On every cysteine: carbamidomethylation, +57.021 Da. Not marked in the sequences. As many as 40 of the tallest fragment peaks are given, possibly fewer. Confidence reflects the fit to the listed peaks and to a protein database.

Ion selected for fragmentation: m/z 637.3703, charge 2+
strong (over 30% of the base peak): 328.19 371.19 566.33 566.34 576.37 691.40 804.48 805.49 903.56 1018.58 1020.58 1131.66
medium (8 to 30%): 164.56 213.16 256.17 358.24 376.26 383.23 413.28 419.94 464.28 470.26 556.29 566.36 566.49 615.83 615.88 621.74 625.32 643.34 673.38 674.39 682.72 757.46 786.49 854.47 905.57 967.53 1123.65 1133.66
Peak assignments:
- y3, 376.26
- y5, 576.37
- y6, 691.40
- y7, 804.48
- y8, 903.56
- y9, 1018.58
- y10, 1131.66
- y10++, 566.33
- b2, 256.17
- b3, 371.19
- b4, 470.26
- y3-H2O, 358.24
- y6-H2O, 673.38
- internal VL, 213.16
- internal LDV, 328.19
Rank 1: [Carbamyl]-VLDVLDSIKTK 85%; or another sequence or form 15%
PTMs: carbamylation on the N-terminus
Mass error: -2.3 ppm
Intensity explained: 56%
Bonds covered: 7 of 10
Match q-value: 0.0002
Observed mass: 1272.726 Da

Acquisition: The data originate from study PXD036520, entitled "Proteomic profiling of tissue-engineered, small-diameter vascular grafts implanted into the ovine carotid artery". Taxon: Ovis aries. The enzyme used for digestion was trypsin. The peptides were measured on timsTOF Pro.